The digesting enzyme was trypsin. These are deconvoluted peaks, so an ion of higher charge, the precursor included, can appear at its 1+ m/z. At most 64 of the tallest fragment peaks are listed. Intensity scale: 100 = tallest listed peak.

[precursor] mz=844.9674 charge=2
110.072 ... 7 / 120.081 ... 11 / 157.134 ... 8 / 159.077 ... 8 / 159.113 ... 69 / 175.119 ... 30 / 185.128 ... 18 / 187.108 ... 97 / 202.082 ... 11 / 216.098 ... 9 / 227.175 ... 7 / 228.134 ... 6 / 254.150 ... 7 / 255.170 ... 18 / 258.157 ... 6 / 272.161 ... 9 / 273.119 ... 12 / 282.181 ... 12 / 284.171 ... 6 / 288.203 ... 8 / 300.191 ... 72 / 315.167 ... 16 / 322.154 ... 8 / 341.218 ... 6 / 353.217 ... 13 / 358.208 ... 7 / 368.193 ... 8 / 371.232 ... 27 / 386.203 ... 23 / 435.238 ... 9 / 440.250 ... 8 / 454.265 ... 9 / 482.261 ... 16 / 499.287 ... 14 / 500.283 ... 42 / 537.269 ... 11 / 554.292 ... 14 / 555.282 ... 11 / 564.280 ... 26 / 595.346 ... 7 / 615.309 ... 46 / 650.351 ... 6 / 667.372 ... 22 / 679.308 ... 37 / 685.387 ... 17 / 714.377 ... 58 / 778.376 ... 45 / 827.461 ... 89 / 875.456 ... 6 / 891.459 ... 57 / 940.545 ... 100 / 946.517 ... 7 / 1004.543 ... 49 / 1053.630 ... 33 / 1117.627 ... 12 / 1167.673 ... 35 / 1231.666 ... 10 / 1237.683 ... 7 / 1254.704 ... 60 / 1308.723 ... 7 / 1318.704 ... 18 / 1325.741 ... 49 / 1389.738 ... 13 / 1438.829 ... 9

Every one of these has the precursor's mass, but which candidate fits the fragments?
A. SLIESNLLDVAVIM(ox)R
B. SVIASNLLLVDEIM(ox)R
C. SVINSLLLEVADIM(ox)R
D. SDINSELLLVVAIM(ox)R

Final answer: B, SVIASNLLLVDEIM(ox)R. The counts of b and y ions that match are 4 for A, 16 for B, 7 for C and 4 for D.

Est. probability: 0.99
Fragment annotation: y8-CH4SO (940.545), b2 (187.108), y7-CH4SO (827.461), b3 (300.191), a2 (159.113), y11-CH4SO (1254.704), y6-CH4SO (714.377), y7 (891.459), y8 (1004.543), y12-CH4SO (1325.741), y5-CH4SO (615.309), y6 (778.376), y4-CH4SO (500.283), y5 (679.308), y10-CH4SO (1167.673), y9-CH4SO (1053.630), y1 (175.119), b4 (371.232), y4 (564.280), IASN internal (386.203), b7-H2O (667.372), IA internal (185.128), y11 (1318.704), b7 (685.387), SNL internal (315.167), b6-H2O (554.292), y12 (1389.738), b4-H2O (353.217), y9 (1117.627), ASN internal (273.119), b3-H2O (282.181), SN internal (202.082), b6-NH3 (555.282), y10 (1231.666), IAS internal (272.161), y3 (435.238), y13-CH4SO (1438.829), AS internal (159.077), IA-CO internal (157.134), b5-H2O (440.250), y2 (322.154), LL internal (227.175), IAS-H2O internal (254.150), NL internal (228.134), NLL internal (341.218), y2-CH4SO (258.157)